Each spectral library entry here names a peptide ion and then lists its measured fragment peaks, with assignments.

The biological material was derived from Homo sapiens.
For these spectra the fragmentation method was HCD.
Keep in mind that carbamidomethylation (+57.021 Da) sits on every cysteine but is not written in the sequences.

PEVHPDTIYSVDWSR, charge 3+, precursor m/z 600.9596
[110.0750, 5]
[120.0846, 10]
[129.1059, 6]
[136.0681, 6]
[136.0796, 53] [immonium Y]
[159.1169, 7]
[171.1536, 5]
[175.1234, 9] [y1]
[199.1097, 4] [a2]
[213.0891, 4] [int. PD]
[223.1096, 6] [int. YS-CO]
[227.1080, 6] [b2]
[237.1369, 4] [int. VH]
[249.1257, 7]
[251.1056, 8] [int. YS]
[262.1551, 7] [y2]
[272.1752, 4]
[277.1239, 6]
[296.1272, 5] [int. PDT-H2O]
[314.1374, 8] [int. PDT]
[315.0431, 5]
[326.1745, 6] [b3]
[338.1616, 23] [b6++]
[366.1809, 5] [y6-H2O++]
[379.6805, 29] [b7-H2O++]
[388.6859, 37] [b7++]
[394.1759, 8]
[409.2158, 4]
[422.2259, 8]
[431.2320, 23]
[435.2389, 11] [a4]
[436.2231, 6] [b8-H2O++]
[445.2265, 9] [b8++]
[448.2346, 49] [y3]
[463.2344, 32] [b4]
[472.2911, 9]
[496.9995, 7]
[551.3351, 7]
[552.3400, 8]
[561.2729, 7] [b10-H2O++]
[563.2632, 64] [y4]
[603.3354, 7]
[662.3324, 40] [y5]
[674.3732, 12]
[675.3162, 4] [b6]
[686.3505, 6]
[731.3558, 5] [y6-H2O]
[732.3458, 6]
[749.3643, 100] [y6]
[757.8531, 9]
[758.3543, 28] [b7-H2O]
[776.3643, 30] [b7]
[785.4213, 7]
[861.4547, 4] [a8]
[871.4384, 19] [b8-H2O]
[884.5048, 4]
[889.4498, 38] [b8]
[894.4171, 5] [y7-H2O]
[912.4294, 78] [y7]
[1025.5198, 6] [y8]
[1052.5157, 8] [b9]
[1121.5392, 10] [b10-H2O]
[1126.5699, 6] [y9]
[1139.5416, 6] [b10]
ID confidence: confident

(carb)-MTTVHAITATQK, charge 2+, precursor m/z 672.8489
[101.0705, 15] [immonium Q]
[102.0548, 4]
[105.0658, 8]
[110.0713, 22] [immonium H]
[112.0754, 7]
[120.0804, 15]
[129.0649, 4]
[129.1018, 37] [y1-H2O]
[130.0857, 17] [y1-NH3]
[147.0584, 4] [a1]
[147.1124, 33] [y1]
[155.0808, 4]
[157.1330, 100]
[175.1183, 7]
[185.1278, 43]
[187.1069, 12]
[199.0708, 4]
[209.1024, 4]
[214.1177, 4]
[216.0967, 8]
[229.1172, 10]
[240.1326, 8]
[248.1054, 15] [a2]
[257.1588, 18] [y2-H2O]
[258.0887, 4] [b2-H2O]
[258.1436, 25] [y2-NH3]
[275.1706, 14] [y2]
[276.1004, 20] [b2]
[341.1255, 4]
[359.1360, 26] [b3-H2O]
[376.2181, 7] [y3]
[377.1465, 13] [b3]
[412.2249, 9]
[435.2433, 9] [y8++]
[440.7168, 8] [b8-H2O++]
[499.2604, 5]
[548.3010, 11] [y5]
[572.2620, 4]
[573.2990, 19]
[574.2989, 20]
[586.2864, 17]
[613.2726, 12] [b5]
[661.3768, 9] [y6]
[684.3099, 12] [b6]
[697.3287, 4]
[714.3394, 4]
[732.4247, 17] [y7]
[783.4301, 8]
[784.4347, 8]
[788.3423, 4]
[797.3914, 11] [b7]
[811.3577, 8]
[828.3925, 18]
[829.3807, 4]
[869.4839, 23] [y8]
[886.3666, 4]
[951.4653, 4] [b9-H2O]
[975.4502, 7]
[1032.4851, 28]
[1033.4716, 9]
[1052.5112, 8] [b10-H2O]
[1069.5868, 8] [y10]
[1143.4946, 9]
[1161.5214, 23]
ID confidence: confident